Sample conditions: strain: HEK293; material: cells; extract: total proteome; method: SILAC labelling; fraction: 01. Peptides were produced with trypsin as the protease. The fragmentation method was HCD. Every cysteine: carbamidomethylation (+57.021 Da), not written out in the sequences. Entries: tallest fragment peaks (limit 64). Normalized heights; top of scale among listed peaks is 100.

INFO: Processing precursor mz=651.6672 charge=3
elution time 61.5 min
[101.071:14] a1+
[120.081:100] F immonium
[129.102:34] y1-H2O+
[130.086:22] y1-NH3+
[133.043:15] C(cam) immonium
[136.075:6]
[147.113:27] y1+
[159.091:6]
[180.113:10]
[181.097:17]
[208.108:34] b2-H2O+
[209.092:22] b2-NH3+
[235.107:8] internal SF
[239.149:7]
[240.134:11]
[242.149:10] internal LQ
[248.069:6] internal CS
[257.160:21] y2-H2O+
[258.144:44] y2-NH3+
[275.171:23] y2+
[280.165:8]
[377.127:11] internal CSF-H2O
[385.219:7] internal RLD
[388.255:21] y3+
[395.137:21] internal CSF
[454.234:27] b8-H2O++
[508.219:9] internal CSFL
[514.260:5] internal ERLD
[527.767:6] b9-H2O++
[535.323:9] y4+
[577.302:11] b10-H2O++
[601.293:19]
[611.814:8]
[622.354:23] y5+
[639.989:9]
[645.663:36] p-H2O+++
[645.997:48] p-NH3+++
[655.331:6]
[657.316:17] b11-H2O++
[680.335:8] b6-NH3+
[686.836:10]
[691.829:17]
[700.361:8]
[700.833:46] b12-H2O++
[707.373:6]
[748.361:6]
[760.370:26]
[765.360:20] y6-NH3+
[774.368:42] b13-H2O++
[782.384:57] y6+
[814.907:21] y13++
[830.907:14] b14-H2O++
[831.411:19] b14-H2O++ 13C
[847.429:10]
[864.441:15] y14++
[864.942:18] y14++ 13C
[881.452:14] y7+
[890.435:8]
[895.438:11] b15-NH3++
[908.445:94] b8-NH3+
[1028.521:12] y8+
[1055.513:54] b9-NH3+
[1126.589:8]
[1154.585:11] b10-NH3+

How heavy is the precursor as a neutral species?
The m/z less the proton mass (1.00728), all multiplied by 3, is 1951.980 Da.

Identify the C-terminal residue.
K (lysine).

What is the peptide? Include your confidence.
QPVSERLDFVCSFLQK
Assignment confidence: 0.99

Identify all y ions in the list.
y1, y2, y3, y4, y5, y6, y7, y8, y13 and y14.

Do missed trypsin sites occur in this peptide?
Uncut after R6; total 1.